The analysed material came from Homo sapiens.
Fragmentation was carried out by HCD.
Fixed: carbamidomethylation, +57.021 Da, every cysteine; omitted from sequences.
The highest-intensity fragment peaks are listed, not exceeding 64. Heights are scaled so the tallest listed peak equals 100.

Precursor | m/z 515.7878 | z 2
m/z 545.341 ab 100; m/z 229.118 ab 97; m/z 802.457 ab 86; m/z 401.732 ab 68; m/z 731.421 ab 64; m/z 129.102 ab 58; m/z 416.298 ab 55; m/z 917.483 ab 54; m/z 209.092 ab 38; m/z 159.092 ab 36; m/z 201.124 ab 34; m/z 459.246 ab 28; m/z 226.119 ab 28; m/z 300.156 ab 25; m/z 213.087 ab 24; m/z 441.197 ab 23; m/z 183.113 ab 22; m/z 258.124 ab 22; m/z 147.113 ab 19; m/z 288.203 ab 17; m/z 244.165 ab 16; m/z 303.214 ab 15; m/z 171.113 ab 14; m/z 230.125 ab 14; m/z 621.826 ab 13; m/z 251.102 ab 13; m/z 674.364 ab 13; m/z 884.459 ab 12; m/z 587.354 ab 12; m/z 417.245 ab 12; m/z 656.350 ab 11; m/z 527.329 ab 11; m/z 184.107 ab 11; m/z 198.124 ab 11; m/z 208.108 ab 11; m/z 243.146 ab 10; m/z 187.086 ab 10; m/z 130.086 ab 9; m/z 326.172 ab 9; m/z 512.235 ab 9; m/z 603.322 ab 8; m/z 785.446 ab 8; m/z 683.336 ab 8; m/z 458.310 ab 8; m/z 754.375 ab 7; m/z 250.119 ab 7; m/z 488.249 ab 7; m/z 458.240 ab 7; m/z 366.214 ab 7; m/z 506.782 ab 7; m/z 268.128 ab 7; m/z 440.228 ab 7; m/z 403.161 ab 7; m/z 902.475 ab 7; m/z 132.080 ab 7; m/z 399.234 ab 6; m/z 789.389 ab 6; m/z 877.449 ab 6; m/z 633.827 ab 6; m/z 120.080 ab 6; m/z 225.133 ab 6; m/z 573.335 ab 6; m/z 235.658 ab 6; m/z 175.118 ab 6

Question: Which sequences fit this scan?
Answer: IDAWELRK (secure, 99%)

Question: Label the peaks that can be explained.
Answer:
| m/z | ion |
|---|---|
| 545.34 | y4 |
| 229.12 | b2 |
| 802.46 | y6 |
| 401.73 | y6(2+) |
| 731.42 | y5 |
| 129.10 | y1-H2O |
| 416.30 | y3 |
| 917.48 | y7 |
| 159.09 | immonium W |
| 201.12 | a2 |
| 459.25 | y7(2+) |
| 300.16 | b3 |
| 258.12 | int(AW) |
| 147.11 | y1 |
| 303.21 | y2 |
| 884.46 | b7 |
| 527.33 | y4-H2O |
| 130.09 | y1-NH3 |
| 366.21 | y5(2+) |
| 506.78 | parent-H2O(2+) |
| 399.23 | int(ELR) |

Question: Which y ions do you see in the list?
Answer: y1, y2, y3, y4, y5, y6 and y7.

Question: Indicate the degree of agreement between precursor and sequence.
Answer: That is an error of +0.3 ppm, since the calculated m/z is 515.7876.

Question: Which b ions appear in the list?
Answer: b2, b3 and b7.